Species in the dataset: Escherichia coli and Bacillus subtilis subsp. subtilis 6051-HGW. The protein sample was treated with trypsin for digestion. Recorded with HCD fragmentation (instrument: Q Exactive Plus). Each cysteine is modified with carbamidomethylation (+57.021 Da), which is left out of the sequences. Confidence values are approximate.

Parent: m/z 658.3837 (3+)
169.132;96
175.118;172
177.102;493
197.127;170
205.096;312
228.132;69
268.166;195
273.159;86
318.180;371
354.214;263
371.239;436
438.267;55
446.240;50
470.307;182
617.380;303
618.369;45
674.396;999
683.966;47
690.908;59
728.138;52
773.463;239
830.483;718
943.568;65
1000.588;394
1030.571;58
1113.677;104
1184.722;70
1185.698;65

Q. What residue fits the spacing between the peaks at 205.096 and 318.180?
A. Spacing 113.084 -> leucine or isoleucine (L/I), residue mass 113.084.

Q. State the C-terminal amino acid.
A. R, that is, arginine.

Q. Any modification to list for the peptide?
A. No.

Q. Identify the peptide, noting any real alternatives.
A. GFLFGAPVALGLGVGFVPVR, very high, 99%

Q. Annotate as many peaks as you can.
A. 175.118 -> y1, 371.239 -> y3, 470.307 -> y4, 617.380 -> y5, 674.396 -> y6, 773.463 -> y7, 830.483 -> y8, 943.568 -> y9, 1000.588 -> y10, 1113.677 -> y11, 205.096 -> b2, 318.180 -> b3, 1030.571 -> b11, 354.214 -> y3-NH3, 177.102 -> a2, 169.132 -> int. PV-CO, 197.127 -> int. PV, 228.132 -> int. GLG, 268.166 -> int. APV, 438.267 -> int. PVALG

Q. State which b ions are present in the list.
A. b2, b3 and b11.

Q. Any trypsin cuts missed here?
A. It has none.

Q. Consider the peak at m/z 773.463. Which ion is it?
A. Identity of m/z 773.463: y7 - the last 7 residues (VGFVPVR), charge 1+.